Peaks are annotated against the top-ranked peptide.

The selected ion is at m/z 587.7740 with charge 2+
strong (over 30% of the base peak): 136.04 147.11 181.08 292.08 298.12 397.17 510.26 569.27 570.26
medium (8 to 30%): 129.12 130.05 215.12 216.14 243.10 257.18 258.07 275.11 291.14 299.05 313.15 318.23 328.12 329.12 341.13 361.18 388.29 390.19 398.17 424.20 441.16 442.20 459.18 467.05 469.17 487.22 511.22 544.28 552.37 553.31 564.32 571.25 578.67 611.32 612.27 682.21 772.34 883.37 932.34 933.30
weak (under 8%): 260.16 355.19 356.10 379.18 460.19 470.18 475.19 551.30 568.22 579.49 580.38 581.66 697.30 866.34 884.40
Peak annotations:
147.11  y1+
298.12  y2+
397.17  y3+
510.26  y4+
611.32  y5+
682.21  y6+
883.37  y8+
442.20  y8++
292.08  b2+
564.32  b5+
129.12  y1-H2O+
866.34  y8-NH3+
275.11  b2-NH3+
361.18  b3-H2O+
475.19  b4-H2O+
578.67  precursor-H2O++
398.17  y3+ isotope
511.22  y4+ isotope
612.27  y5+ isotope
884.40  y8+ isotope
Matches:
1. YQSNATLVC(triox)K [probable]
Formula: C48H79N13O19S
Calculated monoisotopic mass: 1173.5336 Da
Intensity explained: 41%
Bond coverage: 7 of 9
Precursor neutral mass: 1173.533 Da

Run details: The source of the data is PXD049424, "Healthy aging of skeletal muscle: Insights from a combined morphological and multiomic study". The sample comes from Homo sapiens. Sample details: material: skeletal muscle biopsy; clinical group: healthy (no neuromuscular disorder); extract: whole tissue protein lysate, tryptic digest. Digest: trypsin. Acquired on Orbitrap Fusion Lumos with HCD. Fragment m/z values are accurate only to about 0.5.